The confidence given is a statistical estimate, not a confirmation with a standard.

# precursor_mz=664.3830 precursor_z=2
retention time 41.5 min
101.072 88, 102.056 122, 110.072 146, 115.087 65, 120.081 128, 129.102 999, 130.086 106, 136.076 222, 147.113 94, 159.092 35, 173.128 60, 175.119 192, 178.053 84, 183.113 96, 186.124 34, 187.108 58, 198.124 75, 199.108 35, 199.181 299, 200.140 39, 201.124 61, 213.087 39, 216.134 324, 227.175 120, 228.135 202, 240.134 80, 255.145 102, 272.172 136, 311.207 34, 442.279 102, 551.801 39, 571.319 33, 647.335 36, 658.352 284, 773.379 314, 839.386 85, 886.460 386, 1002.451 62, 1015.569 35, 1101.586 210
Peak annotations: {"175.119": "y1", "272.172": "y2", "442.279": "y4", "571.319": "y5", "658.352": "y6", "773.379": "y7", "886.460": "y8", "1101.586": "y10", "227.175": "b2", "255.145": "y2-NH3", "199.181": "a2", "102.056": "immonium E"}
Likeliest peptide: LLSKLDSEAVPR
Probability correct: 0.99
Other contenders: none
PTMs: none
Theoretical neutral mass: 1326.7507 Da
Explained intensity: 41%
Bonds covered: 8 of 11
Protein match: GEM-interacting protein (GMIP, Q9P107)
Location: 943-954
Taxon: Homo sapiens
Stretches of unproven order: S3-K4, A9-V10

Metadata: Species of origin: Homo sapiens. Experimental condition: material: peripheral blood mononuclear cells; treatment: untreated control; extract: cytoplasmic proteins; method: LC-MS/MS, Q Exactive. Protease used: trypsin. Fragmentation used: HCD.